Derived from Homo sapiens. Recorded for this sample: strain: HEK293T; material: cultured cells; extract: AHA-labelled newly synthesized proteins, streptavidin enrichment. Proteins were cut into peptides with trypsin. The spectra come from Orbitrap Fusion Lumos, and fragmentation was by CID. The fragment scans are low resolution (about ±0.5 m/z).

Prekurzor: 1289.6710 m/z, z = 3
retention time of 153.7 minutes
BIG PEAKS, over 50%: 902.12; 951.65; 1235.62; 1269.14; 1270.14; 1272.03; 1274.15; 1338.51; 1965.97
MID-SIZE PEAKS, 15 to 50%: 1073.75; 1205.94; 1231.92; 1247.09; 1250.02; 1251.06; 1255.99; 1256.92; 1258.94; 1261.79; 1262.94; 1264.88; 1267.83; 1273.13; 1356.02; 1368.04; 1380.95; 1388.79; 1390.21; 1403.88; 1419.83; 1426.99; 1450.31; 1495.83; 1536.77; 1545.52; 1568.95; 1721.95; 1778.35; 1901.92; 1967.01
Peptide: (tmtpro)-TTQLIEMLHADMNVPFPEGFVIANDVDNK(tmtpro)
Assignment confidence: about even, 60%
Close rivals: none of these (about even, 40%)
Assignments: 902.12 [b13(2+)]; 951.65 [b14(2+)]; 1073.75 [b16(2+)]; 1338.51 [b21(2+)]; 1495.83 [y11]; 1721.95 [y13]; 1901.92 [b14]; 1965.97 [y15]; 1967.01 [y15 isotope]